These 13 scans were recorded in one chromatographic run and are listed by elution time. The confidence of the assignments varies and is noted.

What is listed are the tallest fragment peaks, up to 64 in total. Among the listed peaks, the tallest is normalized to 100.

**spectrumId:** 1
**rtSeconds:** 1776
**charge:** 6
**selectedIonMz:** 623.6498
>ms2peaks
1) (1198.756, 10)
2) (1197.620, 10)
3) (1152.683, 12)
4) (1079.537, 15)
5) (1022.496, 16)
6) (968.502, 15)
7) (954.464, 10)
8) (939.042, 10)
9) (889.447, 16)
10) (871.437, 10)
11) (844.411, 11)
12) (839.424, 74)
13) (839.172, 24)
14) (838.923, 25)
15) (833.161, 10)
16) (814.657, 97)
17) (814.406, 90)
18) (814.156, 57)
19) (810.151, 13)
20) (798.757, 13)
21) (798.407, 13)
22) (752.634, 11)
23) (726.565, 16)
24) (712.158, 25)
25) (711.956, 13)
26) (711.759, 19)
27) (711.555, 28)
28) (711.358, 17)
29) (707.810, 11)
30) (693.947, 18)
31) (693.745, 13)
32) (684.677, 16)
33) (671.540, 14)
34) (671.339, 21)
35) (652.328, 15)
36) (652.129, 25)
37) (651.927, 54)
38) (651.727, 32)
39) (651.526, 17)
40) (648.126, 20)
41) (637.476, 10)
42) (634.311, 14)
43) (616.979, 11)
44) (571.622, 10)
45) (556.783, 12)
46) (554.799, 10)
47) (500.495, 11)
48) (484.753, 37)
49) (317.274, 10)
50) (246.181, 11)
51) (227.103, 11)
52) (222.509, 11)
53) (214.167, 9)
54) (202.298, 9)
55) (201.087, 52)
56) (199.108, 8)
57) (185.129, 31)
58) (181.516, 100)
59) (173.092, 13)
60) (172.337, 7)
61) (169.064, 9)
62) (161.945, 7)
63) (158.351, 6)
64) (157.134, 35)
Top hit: LAAEVPEFHLVLGGHDHHYVSAFIEPHNNLM[Oxidation]VK
Certainty: low
Explained peaks: a2 at 157.134, b2 at 185.129, y2 at 246.181, y8(2+) at 484.753, y17(3+) at 684.677, b8-H2O at 839.424, y22(3+) at 844.411, y7 at 871.437, y15(2+) at 889.447, y8 at 968.502, y9-H2O at 1079.537

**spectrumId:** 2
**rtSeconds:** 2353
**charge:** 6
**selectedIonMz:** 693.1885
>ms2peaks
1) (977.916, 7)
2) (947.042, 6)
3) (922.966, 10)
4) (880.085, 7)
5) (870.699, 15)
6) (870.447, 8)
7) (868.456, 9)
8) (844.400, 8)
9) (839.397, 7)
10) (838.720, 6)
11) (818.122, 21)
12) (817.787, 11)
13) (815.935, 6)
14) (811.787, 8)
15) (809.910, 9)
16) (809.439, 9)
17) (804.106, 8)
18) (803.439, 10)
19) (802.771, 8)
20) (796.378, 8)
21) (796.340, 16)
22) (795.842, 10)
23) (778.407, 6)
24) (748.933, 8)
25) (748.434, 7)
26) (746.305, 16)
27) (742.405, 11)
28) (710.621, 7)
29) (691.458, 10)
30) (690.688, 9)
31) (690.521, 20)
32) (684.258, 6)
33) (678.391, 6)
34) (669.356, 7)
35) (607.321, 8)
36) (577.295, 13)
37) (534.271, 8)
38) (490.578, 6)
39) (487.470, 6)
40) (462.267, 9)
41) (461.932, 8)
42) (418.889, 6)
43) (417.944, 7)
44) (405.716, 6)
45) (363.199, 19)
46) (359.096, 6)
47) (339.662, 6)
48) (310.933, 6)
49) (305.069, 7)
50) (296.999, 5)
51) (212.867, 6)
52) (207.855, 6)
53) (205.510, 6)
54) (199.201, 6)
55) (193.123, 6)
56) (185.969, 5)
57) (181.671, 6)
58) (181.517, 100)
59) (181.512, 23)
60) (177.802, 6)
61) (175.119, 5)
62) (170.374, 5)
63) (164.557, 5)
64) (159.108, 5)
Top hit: C[Carbamidomethyl]M[Oxidation]AC[Carbamidomethyl]DRPLDQLDVLPGPHIPTQQLPIRVPAATDVSTR
Certainty: high
Mass error: +0.1 ppm
Source protein: Uncharacterized protein (CHLRE_03g161550v5, A8IFZ1)
Explained peaks: y1 at 175.119, y3 at 363.199, y4 at 462.267, y5 at 577.295, b12(2+) at 746.305, y14(2+) at 748.434, y14(2+) 13C at 748.933, b13(2+) at 795.842, b13(2+) 13C at 796.340, y23(3+) at 817.787, y23(3+) 13C at 818.122, b22(3+) at 844.400

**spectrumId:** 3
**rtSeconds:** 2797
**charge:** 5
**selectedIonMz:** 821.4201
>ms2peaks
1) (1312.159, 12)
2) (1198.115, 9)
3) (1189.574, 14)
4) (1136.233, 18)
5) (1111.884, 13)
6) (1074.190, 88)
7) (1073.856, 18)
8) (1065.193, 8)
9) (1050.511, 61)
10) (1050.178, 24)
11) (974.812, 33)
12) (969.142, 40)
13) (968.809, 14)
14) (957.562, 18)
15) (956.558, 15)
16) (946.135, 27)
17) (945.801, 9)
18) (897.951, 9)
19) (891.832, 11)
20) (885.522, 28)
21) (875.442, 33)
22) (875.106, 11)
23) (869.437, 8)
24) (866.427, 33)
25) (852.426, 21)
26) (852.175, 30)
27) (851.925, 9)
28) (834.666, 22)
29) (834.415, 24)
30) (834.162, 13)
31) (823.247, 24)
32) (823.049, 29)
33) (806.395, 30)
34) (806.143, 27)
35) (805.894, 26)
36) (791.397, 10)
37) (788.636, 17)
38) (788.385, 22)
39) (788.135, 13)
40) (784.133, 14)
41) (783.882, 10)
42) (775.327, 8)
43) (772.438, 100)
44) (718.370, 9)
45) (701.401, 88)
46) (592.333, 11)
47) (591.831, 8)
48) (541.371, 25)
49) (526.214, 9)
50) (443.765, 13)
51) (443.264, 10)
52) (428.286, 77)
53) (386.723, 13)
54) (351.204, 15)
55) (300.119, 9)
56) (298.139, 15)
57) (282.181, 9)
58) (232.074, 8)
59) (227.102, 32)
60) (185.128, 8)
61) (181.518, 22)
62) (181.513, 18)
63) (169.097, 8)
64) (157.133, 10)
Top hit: AAMKEEDLEAVVANTHALKELQETPDSPEALAC[Carbamidomethyl]IPALK
Certainty: low
Explained peaks: int IPA at 282.181, int PEA at 298.139, int PDS at 300.119, y6(2+) at 351.204, y7(2+) at 386.723, y4 at 428.286, y8(2+) at 443.264, int PDSPE at 526.214, y5 at 541.371, y11(2+) at 591.831, y11(2+) 13C at 592.333, y6 at 701.401, y7 at 772.438, b7 at 775.327, y8 at 885.522, y9 at 956.558, y9 13C at 957.562

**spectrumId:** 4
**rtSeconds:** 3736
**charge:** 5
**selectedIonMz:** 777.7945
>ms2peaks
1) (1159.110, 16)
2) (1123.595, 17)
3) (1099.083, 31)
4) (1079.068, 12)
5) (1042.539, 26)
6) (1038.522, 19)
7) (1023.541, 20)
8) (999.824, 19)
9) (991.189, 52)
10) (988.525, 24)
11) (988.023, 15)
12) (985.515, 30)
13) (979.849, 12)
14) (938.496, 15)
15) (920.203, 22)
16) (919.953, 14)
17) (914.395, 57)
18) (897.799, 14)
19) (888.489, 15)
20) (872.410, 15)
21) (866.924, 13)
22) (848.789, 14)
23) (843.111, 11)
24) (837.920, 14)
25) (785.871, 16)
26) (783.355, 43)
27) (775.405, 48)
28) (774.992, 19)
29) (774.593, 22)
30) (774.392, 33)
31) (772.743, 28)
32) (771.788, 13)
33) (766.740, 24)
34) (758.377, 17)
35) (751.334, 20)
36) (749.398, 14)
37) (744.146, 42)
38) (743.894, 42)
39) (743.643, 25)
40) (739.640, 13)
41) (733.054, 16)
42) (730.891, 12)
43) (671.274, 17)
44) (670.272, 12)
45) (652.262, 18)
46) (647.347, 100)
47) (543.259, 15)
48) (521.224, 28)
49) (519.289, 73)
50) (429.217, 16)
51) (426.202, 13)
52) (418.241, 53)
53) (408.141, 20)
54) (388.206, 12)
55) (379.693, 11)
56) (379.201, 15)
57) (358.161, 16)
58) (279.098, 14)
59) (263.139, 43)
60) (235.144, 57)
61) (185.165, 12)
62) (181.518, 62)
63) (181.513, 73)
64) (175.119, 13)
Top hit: YVYDELMPAIM[Oxidation]NLAAQAVTQHVHGSGALLQQTGSVR
Certainty: high
Mass error: +0.3 ppm
Source protein: Flagellar associated protein (CHLRE_14g614850v5, A0A2K3CXH6)
Explained peaks: y1 at 175.119, a2 at 235.144, b2 at 263.139, int YD at 279.098, int DEL at 358.161, y7-H2O(2+) at 379.201, y7-NH3(2+) at 379.693, y7(2+) at 388.206, int YDE at 408.141, y4 at 418.241, b3 at 426.202, int PAIM[Oxidation] at 429.217, y5 at 519.289, int YDEL at 521.224, int PAIM[Oxidation]N at 543.259, y6 at 647.347, b5-H2O at 652.262, b5 at 670.272, y7-NH3 at 758.377, y23(3+) at 772.743, prec-NH3(5+) at 774.392, prec-NH3(5+) 13C at 774.593, y7 at 775.405, b6 at 783.355, y8 at 888.489, b7 at 914.395, y18(2+) at 938.496, y19(2+) at 988.023, y19(2+) 13C at 988.525, y29(3+) at 991.189, b28(3+) at 999.824, y20(2+) at 1023.541, y21-NH3(2+) at 1079.068

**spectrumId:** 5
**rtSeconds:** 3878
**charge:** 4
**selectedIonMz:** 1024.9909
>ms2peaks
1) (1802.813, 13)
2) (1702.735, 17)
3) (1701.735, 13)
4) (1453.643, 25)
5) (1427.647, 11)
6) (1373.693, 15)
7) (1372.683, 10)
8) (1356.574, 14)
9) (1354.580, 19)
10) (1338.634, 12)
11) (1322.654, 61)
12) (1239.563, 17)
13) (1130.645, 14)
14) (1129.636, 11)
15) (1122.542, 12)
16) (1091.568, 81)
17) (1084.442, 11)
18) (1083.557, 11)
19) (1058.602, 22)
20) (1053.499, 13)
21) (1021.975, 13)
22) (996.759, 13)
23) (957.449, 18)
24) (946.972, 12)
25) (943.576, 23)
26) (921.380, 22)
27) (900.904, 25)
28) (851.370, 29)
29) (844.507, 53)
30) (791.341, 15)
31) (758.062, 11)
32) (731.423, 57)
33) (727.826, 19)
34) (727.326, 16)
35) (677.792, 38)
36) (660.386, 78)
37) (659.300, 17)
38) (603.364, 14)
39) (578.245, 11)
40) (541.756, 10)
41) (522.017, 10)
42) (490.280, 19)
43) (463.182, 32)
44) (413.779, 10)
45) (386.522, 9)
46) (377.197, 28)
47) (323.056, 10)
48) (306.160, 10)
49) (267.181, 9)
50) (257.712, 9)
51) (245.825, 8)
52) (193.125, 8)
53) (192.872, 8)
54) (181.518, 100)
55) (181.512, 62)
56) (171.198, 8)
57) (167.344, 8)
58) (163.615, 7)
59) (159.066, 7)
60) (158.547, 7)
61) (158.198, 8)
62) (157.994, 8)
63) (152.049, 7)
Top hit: TEQTQAMMYAQAVPYSDPRPSETAAQDADVLAGILAMR
Certainty: high
Mass error: +0.1 ppm
Source protein: PF6 protein (CHLRE_10g434400v5, Q9ATK5)
Explained peaks: y2 at 306.160, y3 at 377.197, int PYSD at 463.182, y4 at 490.280, y5 at 603.364, b6 at 659.300, y6 at 660.386, y7 at 731.423, y8 at 844.507, b8 at 921.380, y9 at 943.576, y10 at 1058.602, b9 at 1084.442, y21(2+) at 1091.568, y11 at 1129.636, y11 13C at 1130.645, y25(2+) at 1322.654, b12 at 1354.580, b13 at 1453.643

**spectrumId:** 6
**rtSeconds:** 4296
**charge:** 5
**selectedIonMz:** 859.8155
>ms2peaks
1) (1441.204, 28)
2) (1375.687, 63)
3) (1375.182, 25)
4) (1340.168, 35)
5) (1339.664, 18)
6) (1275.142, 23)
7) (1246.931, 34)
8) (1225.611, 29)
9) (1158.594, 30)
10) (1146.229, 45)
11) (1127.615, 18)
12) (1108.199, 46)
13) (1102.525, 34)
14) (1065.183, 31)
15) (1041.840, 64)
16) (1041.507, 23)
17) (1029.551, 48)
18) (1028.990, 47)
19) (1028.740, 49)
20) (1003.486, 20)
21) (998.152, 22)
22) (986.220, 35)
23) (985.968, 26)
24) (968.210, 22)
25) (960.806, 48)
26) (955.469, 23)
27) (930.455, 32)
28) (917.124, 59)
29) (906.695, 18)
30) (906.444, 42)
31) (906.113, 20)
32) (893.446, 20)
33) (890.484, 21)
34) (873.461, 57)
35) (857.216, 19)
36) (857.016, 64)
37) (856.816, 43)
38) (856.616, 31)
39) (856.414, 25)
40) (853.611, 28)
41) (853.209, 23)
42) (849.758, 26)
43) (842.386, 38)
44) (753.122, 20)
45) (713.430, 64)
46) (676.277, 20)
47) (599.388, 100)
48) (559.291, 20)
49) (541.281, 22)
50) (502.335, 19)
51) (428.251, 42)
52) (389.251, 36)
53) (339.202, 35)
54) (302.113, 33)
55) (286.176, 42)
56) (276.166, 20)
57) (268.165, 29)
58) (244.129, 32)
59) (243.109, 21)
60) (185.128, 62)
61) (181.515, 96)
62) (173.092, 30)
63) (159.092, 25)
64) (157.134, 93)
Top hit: ALTAAMDWLEANQMAEVEEFEHHLKELEGVC[Carbamidomethyl]NPIITR
Certainty: very high
Mass error: -2.0 ppm
Source protein: Uncharacterized protein (CHLRE_08g372100v5, A8JEU4)
Explained peaks: a2 at 157.134, immonium W at 159.092, int TA at 173.092, b2 at 185.128, int NQ at 243.109, int TAA at 244.129, b3-H2O at 268.165, y2 at 276.166, b3 at 286.176, int DW at 302.113, b4-H2O at 339.202, y3 at 389.251, b5 at 428.251, y4 at 502.335, b6-H2O at 541.281, b6 at 559.291, y5 at 599.388, y6 at 713.430, b8-H2O at 842.386, prec-NH3(5+) at 856.414, prec-NH3(5+) 13C at 856.616, prec-NH3(5+) 13C2 at 856.816, prec-NH3(5+) 13C3 at 857.016, y7 at 873.461, y22(3+) at 893.446, y23(3+) at 917.124, b9-H2O at 955.469, y24(3+) at 960.806, y25(3+) at 1003.486, y9 at 1029.551, y26(3+) at 1041.507, y26(3+) 13C at 1041.840, y27(3+) at 1065.183, b10 at 1102.525, y28(3+) at 1108.199, y10 at 1158.594, y20(2+) at 1225.611, y21(2+) at 1275.142, y22(2+) at 1339.664, y22(2+) 13C at 1340.168, y23(2+) at 1375.182, y23(2+) 13C at 1375.687

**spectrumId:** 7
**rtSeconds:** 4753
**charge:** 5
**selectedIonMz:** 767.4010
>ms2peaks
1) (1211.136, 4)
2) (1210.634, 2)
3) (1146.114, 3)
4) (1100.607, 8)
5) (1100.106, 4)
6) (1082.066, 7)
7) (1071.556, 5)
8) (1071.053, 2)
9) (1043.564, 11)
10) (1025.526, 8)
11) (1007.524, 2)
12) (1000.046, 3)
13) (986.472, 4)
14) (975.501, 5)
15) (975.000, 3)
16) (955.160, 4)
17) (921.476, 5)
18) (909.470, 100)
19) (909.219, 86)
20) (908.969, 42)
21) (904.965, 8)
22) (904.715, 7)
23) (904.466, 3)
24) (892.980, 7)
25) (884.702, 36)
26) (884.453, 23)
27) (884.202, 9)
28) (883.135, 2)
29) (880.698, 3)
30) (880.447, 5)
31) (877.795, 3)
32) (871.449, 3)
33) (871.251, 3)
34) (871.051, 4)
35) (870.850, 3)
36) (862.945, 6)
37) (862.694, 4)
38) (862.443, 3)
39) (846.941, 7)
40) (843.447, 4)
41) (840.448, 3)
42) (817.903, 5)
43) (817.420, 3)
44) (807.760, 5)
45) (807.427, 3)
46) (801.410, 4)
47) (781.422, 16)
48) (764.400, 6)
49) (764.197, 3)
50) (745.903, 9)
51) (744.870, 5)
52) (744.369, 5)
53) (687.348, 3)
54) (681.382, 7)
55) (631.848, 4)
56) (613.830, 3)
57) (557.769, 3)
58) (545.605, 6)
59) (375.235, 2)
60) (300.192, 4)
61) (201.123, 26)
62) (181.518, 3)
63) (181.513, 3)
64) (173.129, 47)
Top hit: KSYSHITPLAQM[Oxidation]NFISTLVNIMEGVLKPENLSNK
Certainty: high
Mass error: -5.7 ppm
Explained peaks: b14(3+) at 545.605, b11(2+) at 613.830, b12(2+) at 687.348, b13(2+) at 744.369, b13(2+) 13C at 744.870, y7 at 801.410, b7 at 817.420, b14(2+) at 817.903, y15(2+) at 843.447, y16(2+) at 892.980, y18(2+) at 1000.046, y19(2+) at 1043.564, y20(2+) at 1100.106, y20(2+) 13C at 1100.607

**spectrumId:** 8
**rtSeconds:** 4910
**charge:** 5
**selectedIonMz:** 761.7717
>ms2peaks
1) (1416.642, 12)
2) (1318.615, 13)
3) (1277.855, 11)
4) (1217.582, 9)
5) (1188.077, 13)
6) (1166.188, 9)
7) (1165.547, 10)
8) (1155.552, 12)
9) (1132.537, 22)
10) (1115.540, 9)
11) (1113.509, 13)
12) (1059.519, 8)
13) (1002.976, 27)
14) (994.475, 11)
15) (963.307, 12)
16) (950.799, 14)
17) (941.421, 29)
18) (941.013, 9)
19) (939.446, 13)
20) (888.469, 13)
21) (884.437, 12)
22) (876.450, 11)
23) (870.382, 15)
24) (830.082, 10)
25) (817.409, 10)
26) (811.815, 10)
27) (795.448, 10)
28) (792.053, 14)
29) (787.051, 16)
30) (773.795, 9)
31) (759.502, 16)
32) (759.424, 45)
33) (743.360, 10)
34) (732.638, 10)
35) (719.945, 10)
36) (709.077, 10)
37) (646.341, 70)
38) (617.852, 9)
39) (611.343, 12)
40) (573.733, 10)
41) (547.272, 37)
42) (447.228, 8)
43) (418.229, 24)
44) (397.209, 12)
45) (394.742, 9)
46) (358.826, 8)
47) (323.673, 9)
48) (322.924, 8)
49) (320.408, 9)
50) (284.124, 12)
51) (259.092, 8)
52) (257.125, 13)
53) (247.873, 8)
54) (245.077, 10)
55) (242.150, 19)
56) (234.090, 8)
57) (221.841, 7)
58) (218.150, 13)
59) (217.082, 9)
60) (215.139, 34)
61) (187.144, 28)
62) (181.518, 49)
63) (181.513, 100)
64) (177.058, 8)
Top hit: LTPGELSEEQAYIQQLQDEMKQIDEELVEAEAK
Certainty: high
Mass error: -2.0 ppm
Explained peaks: a2 at 187.144, b2 at 215.139, y2 at 218.150, int PGE at 284.124, y6(2+) at 323.673, int PGEL at 397.209, y4 at 418.229, y5 at 547.272, b6 at 611.343, y6 at 646.341, y7 at 759.424, y20(3+) at 792.053, y8 at 888.469, y17(2+) at 1002.976, y18(2+) at 1059.519, y10 at 1132.537, b11 at 1155.552, b12 at 1318.615

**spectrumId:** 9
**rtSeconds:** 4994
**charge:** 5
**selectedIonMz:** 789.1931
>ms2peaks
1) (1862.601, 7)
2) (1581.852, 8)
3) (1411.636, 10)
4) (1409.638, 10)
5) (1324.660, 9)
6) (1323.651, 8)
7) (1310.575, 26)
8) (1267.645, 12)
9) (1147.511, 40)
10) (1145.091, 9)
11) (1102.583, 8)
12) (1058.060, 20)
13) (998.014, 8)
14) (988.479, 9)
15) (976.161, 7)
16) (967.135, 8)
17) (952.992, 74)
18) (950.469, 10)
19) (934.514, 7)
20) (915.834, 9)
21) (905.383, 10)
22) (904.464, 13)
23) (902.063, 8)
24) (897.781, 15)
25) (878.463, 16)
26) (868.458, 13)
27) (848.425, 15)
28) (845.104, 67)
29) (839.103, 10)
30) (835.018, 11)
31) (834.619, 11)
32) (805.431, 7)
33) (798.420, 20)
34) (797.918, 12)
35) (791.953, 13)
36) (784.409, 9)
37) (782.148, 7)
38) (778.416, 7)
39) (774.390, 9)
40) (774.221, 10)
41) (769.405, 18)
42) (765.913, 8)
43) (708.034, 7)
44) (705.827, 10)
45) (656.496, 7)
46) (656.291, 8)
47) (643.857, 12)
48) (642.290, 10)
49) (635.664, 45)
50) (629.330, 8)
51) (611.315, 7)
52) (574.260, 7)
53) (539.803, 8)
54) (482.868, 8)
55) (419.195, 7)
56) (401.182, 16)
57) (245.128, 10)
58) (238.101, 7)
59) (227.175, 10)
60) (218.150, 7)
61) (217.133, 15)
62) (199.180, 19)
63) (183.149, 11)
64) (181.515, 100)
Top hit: ALGMESC[Carbamidomethyl]VGIEYVPFSSPLPLENKVEQYMNDIIAK
Certainty: high
Mass error: -0.2 ppm
Source protein: PLD phosphodiesterase domain-containing protein (CHLRE_03g145127v5, A0A2K3DV97)
Explained peaks: y2 at 218.150, int PFSS at 419.195, int PFSSPL at 629.330, y16(3+) at 635.664, y13-H2O(2+) at 774.390, y22(3+) at 845.104, y15(2+) at 904.464, b9 at 905.383, y8-NH3 at 950.469, y16(2+) at 952.992, y18(2+) at 1058.060, y20(2+) at 1145.091, b11 at 1147.511, b12 at 1310.575, y11 at 1323.651, y11 13C at 1324.660, b13 at 1409.638

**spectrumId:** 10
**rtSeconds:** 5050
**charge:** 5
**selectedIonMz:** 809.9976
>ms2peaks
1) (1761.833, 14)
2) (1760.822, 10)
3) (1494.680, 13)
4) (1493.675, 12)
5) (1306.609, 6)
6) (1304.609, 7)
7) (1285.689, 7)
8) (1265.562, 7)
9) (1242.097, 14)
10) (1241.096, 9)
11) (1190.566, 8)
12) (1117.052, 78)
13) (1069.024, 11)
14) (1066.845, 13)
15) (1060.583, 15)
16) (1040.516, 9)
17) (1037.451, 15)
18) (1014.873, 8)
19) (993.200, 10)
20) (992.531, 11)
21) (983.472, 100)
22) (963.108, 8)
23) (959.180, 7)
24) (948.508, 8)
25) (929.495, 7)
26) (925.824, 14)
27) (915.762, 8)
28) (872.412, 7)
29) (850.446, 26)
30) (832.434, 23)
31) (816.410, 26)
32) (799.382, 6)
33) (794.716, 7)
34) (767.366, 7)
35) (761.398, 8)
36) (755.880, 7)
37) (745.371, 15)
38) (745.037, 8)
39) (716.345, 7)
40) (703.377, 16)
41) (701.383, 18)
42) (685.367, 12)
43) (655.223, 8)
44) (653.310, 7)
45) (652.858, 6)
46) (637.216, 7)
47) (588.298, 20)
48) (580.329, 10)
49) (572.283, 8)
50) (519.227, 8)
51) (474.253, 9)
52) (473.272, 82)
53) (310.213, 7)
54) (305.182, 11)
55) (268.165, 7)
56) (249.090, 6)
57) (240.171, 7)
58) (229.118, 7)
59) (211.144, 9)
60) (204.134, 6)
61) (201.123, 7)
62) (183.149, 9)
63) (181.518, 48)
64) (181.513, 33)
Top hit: ASVGAGFLFPLVGSMMTM[Oxidation]PGLPTRPC[Carbamidomethyl]FYDIDIDPATGK
Certainty: high
Mass error: +0.5 ppm
Source protein: Formate--tetrahydrofolate ligase (CHLRE_13g566000v5, A0A2K3CZE0)
Explained peaks: int PL-CO at 183.149, int DI-CO at 201.123, y2 at 204.134, int PL at 211.144, int DI at 229.118, int TM[Oxidation] at 249.090, int PGL at 268.165, y3 at 305.182, int PLV at 310.213, y5 at 473.272, b7-H2O at 572.283, y6 at 588.298, b8-H2O at 685.367, y7 at 701.383, b8 at 703.377, y20(3+) at 745.037, y20(3+) 13C at 745.371, y8-NH3 at 799.382, y8 at 816.410, b9-H2O at 832.434, b9 at 850.446, y9 at 929.495, y26(3+) at 963.108, y17(2+) at 983.472, b11 at 1060.583, y20(2+) at 1117.052, y21(2+) at 1190.566, y22(2+) at 1241.096, b14-H2O at 1285.689, y23(2+) at 1306.609

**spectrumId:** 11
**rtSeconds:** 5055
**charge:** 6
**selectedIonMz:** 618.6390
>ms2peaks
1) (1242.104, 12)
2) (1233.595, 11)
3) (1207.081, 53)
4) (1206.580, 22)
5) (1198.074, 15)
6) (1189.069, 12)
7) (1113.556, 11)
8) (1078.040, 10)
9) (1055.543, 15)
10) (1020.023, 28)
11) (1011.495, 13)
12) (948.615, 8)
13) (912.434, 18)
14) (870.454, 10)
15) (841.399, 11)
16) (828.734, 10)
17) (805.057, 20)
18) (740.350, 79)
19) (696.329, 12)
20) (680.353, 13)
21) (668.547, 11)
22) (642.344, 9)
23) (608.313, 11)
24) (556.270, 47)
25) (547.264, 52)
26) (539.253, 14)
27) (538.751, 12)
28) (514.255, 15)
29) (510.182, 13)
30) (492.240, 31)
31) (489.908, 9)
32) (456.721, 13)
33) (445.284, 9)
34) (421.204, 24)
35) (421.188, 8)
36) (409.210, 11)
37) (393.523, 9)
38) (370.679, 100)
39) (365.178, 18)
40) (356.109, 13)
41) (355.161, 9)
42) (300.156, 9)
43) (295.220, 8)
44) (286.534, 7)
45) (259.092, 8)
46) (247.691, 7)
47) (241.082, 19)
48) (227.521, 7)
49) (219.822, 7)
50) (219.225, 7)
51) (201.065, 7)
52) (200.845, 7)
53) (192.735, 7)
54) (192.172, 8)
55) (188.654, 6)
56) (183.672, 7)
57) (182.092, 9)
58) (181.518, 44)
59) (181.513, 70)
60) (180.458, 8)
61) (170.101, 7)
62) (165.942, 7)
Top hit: EEDPGFTLLHYVAMLGHTTLADAIQAATPEAMHR
Certainty: high
Mass error: -0.4 ppm
Source protein: Ion transport domain-containing protein (CHLRE_16g655950v5, A0A2K3CT75)
Explained peaks: b2-H2O at 241.082, b2 at 259.092, int LAD at 300.156, b3-H2O at 356.109, y6(2+) at 370.679, y7(2+) at 421.204, y8(2+) at 456.721, y9(2+) at 492.240, b5-H2O at 510.182, y4 at 514.255, y10-H2O(2+) at 547.264, y10(2+) at 556.270, y6 at 740.350, y7 at 841.399, y8 at 912.434, b20(2+) at 1113.556, b22(2+) at 1206.580, b22(2+) 13C at 1207.081, b23(2+) at 1242.104

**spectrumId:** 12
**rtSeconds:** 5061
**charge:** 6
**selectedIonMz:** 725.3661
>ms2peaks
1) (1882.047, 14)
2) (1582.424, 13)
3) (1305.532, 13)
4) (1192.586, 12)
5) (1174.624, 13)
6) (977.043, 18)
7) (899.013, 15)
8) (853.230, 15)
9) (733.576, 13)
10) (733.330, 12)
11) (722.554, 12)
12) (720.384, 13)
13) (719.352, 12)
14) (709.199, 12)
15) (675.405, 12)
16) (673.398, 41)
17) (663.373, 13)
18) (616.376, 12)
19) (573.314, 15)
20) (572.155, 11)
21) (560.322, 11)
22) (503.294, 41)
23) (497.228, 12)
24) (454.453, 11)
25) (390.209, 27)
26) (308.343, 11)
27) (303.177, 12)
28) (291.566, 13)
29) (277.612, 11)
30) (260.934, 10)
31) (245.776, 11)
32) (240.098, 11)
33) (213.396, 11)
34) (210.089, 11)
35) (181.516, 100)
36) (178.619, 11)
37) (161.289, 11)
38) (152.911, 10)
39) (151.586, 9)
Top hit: FKDEIVVNDILGNADELQQM[Oxidation]LLGAFRDADPDNTGLLSQR
Certainty: low
Explained peaks: y2 at 303.177, y3 at 390.209, y4 at 503.294, y5 at 616.376, y6 at 673.398, b13-H2O(2+) at 720.384, b21-H2O(2+) at 1192.586

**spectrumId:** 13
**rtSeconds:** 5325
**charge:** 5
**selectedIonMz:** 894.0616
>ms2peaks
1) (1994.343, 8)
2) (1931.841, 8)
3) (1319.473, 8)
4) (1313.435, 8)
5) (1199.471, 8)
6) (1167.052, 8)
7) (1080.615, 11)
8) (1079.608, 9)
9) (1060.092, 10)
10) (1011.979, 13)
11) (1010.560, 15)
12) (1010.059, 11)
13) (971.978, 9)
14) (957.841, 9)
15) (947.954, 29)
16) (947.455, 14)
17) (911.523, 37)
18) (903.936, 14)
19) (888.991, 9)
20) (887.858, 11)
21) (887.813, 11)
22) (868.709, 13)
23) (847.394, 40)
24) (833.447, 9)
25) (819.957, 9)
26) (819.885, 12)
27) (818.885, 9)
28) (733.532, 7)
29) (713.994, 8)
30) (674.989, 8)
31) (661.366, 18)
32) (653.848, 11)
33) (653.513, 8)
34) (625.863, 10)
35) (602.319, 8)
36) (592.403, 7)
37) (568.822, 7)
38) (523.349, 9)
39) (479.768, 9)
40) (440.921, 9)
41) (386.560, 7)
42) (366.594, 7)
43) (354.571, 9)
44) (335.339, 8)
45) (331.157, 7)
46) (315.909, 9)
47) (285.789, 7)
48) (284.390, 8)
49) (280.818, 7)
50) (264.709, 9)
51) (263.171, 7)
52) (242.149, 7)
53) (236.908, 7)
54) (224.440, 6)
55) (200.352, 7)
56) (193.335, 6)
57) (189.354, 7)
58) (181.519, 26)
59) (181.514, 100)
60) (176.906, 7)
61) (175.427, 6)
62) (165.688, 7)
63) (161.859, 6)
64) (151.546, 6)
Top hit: LPVPYELVPALGAENTLQLVQQAQSLGGC[Carbamidomethyl]DFVLM[Oxidation]HPEFLR
Certainty: low
Explained peaks: y5 at 661.366, y13(2+) at 818.885, y14(2+) at 847.394, y15(2+) at 903.936, b8 at 911.523, y16(2+) at 947.455, y16(2+) 13C at 947.954, b10 at 1079.608, b10 13C at 1080.615

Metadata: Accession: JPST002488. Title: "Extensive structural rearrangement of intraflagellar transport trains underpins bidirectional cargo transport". Sample: Chlamydomonas reinhardtii. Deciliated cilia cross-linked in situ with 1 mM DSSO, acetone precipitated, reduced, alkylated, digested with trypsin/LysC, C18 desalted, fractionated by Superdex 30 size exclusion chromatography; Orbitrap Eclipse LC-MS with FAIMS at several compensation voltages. The sample was digested using trypsin. MS/MS acquired on Orbitrap Eclipse.